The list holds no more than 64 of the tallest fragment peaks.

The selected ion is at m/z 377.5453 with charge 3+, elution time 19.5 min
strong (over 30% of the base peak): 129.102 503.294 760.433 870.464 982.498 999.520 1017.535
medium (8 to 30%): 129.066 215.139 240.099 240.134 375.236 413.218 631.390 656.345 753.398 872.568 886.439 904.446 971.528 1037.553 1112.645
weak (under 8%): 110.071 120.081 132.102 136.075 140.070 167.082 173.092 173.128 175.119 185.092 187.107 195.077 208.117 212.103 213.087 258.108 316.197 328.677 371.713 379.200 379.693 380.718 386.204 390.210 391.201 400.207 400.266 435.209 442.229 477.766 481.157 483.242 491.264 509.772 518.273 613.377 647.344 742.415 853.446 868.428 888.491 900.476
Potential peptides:
#1 IEQEKQRSL (prob. 0.98)
Monoisotopic mass: 1129.6091 Da
Precursor error: +4.4 ppm
Bonds covered: 7 of 8
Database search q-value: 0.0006
Taxon: Homo sapiens
Residues the ladder does not order: R7-S8
Assignments: 132.10 -> y1, 375.24 -> y3, 503.29 -> y4, 631.39 -> y5, 316.20 -> y5 2+, 760.43 -> y6, 380.72 -> y6 2+, 888.49 -> y7, 1017.54 -> y8, 999.52 -> b8, 613.38 -> y5-H2O, 742.42 -> y6-H2O, 371.71 -> y6-H2O 2+, 982.50 -> b8-NH3, 491.26 -> b8-H2O 2+, 215.14 -> a2, 971.53 -> a8, 240.10 -> int. EQ-H2O, 258.11 -> int. EQ, 386.20 -> int. QEK

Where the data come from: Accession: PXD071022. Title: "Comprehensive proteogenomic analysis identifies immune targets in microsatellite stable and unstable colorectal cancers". Sampled organism(s): Homo sapiens. Experimental condition: material: primary tumor tissue (colon); clinical group: colorectal adenocarcinoma; extract: HLA class I peptides (W6/32 immunoprecipitation). The experiment did not involve protease digestion of the sample. The instrument was Orbitrap Ascend.